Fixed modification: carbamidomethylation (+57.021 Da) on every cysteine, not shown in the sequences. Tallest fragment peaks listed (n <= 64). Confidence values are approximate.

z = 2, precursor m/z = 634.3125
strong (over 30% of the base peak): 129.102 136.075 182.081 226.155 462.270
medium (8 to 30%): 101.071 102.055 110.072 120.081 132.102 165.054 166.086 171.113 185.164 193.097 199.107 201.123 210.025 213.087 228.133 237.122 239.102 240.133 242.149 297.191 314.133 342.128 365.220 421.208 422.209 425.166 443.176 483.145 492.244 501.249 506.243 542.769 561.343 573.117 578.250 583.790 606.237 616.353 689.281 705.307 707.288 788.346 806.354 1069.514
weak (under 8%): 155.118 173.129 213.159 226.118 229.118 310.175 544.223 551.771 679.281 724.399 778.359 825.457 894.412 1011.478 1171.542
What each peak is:
166.086 → y1 +F
237.122 → y2 +A
365.220 → y3 +K
462.270 → y4 +P
561.343 → y5 +V
724.399 → y6 +Y
825.457 → y7 +T
1069.514 → y9 +DE
583.790 → y10 2+ +P
199.107 → b2 +TP
314.133 → b3 +D
443.176 → b4 +E
544.223 → b5 +T
707.288 → b6 +Y
806.354 → b7 +V
551.771 → b10 2+ +PKA
425.166 → b4-H2O
689.281 → b6-H2O
788.346 → b7-H2O
542.769 → b10-H2O 2+
171.113 → a2
778.359 → a7
213.087 → PD internal
226.155 → PK internal
297.191 → PKA internal
342.128 → PDE internal
606.237 → PDETY internal
705.307 → PDETYV internal
102.055 → immonium E
120.081 → immonium F
136.075 → immonium Y
ID: TPDETYVPKAF
Est. probability: 99%
Runners-up: none in contention
Modifications: none
Formula: C59H86N12O19
Monoisotopic mass: 1266.6132 Da
Mass error: -2.2 ppm
Backbone bonds with an ion: 10 of 10
Precursor neutral mass: 1266.610 Da

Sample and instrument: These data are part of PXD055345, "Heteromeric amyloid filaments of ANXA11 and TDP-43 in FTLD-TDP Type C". The sample derives from Homo sapiens. Sample conditions: material: prefrontal cortex, sarkosyl-insoluble filament extract; clinical group: FTLD-TDP type C; extract: sarkosyl-insoluble, chymotrypsin digest; fraction: 2. Digested with chymotrypsin. Mass spectrometer: Q Exactive Plus. Fragmentation method: HCD.